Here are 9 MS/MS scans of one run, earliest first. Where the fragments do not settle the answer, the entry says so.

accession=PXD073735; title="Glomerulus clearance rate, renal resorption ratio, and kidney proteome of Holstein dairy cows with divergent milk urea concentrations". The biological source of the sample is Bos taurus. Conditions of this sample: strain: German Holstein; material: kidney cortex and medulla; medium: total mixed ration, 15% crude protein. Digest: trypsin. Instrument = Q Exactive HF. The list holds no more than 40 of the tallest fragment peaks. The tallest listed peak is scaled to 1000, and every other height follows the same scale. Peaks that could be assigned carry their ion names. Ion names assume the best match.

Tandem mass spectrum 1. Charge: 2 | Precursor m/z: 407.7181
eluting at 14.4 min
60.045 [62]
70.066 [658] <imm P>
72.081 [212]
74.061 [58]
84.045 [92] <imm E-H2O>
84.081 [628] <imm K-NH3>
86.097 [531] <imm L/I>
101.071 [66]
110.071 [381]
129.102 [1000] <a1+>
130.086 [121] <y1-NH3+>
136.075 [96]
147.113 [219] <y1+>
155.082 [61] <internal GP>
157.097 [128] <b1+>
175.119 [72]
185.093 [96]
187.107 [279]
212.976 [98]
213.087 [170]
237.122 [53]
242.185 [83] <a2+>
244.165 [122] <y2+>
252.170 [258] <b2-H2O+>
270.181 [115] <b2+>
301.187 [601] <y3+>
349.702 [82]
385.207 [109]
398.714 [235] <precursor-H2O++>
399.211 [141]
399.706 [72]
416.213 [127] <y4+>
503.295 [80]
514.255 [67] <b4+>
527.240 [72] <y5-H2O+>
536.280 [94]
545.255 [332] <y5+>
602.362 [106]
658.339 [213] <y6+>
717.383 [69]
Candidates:
1. (+27.99)-KLEDGPK, 0.90
Mass error: -1.9 ppm; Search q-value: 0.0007; Order not shown by the fragments: none

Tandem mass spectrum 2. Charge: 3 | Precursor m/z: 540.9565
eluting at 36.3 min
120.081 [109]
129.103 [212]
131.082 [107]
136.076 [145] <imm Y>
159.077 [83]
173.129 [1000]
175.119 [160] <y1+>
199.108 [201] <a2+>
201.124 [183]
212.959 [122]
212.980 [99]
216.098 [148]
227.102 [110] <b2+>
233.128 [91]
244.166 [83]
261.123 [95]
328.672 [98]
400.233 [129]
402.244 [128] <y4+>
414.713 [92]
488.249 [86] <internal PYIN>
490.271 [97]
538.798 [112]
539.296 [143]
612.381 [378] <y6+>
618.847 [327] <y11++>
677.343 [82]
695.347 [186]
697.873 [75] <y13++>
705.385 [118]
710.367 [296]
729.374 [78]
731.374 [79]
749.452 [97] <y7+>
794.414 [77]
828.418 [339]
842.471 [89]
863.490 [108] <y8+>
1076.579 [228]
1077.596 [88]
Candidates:
1. PEGTPYINHPIGVAR, 0.98
Mass error: +3.5 ppm; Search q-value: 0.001; Species: Bos taurus; Order not shown by the fragments: P1-E2, G3-T4, P5-I7, P10-I11, G12-A14

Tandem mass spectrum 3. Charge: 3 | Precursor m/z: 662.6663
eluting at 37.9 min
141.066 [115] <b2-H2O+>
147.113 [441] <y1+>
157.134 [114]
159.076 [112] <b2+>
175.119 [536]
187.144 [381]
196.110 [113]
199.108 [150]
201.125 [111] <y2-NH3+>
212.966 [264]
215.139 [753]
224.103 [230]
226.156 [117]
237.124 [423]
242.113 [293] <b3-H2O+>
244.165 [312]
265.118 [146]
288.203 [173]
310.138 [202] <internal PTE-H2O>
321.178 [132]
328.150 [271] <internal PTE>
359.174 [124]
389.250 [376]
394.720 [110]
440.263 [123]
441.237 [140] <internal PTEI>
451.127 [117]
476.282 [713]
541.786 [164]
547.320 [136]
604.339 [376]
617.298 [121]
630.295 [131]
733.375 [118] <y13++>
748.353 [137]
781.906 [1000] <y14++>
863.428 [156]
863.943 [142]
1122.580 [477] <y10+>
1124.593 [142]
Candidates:
1. GTTYPTEIPKQDSTTFAK isolated at M+1, 0.90
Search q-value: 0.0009; Species: Bos taurus; Order not shown by the fragments: G1-T2, T3-Y4, T6-I8, P9-A17

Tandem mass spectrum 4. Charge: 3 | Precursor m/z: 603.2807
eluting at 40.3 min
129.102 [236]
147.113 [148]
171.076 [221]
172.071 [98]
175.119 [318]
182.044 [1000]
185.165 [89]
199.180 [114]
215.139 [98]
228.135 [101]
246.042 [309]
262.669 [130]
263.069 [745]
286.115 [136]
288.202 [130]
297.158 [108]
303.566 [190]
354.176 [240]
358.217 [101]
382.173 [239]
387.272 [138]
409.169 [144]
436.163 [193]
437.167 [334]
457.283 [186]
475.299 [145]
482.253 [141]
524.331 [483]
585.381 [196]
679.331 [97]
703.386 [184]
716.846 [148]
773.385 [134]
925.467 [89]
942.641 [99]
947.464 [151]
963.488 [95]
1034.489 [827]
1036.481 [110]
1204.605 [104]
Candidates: no confident match

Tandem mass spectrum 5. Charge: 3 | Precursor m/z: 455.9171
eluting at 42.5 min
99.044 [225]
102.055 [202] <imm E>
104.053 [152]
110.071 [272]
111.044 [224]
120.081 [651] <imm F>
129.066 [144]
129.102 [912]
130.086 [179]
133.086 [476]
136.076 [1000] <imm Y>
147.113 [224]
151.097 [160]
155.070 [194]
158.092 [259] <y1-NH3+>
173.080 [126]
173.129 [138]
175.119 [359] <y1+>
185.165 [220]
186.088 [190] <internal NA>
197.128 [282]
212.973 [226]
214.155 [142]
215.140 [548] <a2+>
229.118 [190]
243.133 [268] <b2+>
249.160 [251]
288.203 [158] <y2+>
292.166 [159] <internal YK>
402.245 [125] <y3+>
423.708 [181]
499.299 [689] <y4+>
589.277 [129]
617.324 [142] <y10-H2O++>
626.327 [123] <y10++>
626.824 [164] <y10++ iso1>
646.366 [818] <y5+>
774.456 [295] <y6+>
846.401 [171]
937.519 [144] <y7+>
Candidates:
1. LENAYKFPNLR isolated at M+1, 0.99
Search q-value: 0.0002; Order not shown by the fragments: N3-A4

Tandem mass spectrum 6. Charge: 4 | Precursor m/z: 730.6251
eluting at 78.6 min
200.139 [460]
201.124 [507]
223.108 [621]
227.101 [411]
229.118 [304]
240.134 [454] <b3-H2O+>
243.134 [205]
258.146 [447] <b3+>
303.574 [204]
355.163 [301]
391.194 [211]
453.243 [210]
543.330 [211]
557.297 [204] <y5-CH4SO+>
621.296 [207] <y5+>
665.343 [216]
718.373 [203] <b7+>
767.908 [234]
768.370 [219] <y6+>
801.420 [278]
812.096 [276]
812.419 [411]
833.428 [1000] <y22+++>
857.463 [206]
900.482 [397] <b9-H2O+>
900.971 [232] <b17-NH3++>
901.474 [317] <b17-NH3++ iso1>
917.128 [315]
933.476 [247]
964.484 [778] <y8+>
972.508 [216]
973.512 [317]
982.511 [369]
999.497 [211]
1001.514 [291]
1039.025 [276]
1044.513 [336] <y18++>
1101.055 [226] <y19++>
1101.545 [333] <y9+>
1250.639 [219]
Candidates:
1. AVSYPSLLSHITSSFLNHPVFPM(+15.99)TEK isolated at M+1, 0.90
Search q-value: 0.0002; Species: Bos taurus; Order not shown by the fragments: A1-S3, P5-L7, S9-N17, P19-V20, P22-K26

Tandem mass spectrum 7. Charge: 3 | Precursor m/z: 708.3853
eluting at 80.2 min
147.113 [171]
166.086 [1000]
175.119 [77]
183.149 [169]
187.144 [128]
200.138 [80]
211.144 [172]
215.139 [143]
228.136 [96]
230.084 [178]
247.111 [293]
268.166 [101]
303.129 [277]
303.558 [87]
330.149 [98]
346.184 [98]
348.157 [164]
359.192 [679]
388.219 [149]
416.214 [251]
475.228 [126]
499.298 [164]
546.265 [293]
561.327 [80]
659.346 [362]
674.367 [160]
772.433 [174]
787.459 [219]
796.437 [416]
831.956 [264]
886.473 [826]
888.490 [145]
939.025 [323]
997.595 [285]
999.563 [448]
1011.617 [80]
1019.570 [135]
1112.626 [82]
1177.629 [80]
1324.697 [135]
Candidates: unidentified

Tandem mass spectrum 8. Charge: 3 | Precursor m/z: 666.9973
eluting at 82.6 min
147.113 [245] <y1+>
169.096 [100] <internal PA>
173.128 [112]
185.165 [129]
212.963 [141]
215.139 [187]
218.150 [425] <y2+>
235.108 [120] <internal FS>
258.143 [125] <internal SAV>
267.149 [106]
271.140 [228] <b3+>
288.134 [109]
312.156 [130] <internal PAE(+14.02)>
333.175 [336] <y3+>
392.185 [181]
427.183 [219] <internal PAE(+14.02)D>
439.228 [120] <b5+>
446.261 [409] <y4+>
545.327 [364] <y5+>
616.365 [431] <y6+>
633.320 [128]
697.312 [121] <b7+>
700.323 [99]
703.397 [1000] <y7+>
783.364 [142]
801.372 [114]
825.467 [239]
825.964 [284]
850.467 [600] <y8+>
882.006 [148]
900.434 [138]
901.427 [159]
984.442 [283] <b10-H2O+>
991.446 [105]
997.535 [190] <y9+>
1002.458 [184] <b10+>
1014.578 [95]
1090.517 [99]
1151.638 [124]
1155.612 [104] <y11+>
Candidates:
1. VGNPAE(+14.02)DFGTFFSAVIDAK, 0.80
2. VGNPAED(+14.02)FGTFFSAVIDAK, 0.05
These differ only in where the modification sits.

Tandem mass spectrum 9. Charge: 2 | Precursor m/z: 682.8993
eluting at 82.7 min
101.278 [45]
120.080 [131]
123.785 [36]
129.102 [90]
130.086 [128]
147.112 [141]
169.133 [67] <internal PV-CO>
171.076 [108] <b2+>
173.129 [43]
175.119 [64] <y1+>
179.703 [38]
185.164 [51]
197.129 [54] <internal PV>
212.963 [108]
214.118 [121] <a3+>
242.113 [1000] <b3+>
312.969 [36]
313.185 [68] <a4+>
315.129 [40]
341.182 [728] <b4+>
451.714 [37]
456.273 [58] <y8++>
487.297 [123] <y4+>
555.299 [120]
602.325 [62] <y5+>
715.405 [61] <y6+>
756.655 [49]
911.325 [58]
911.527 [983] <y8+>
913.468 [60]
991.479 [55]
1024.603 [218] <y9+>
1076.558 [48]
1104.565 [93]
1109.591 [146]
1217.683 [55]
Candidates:
1. (+27.99)-AAAVLPVLDLAQR, 0.90
Mass error: +1.2 ppm; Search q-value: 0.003; Order not shown by the fragments: A1-A2, P6-V7, L10-Q12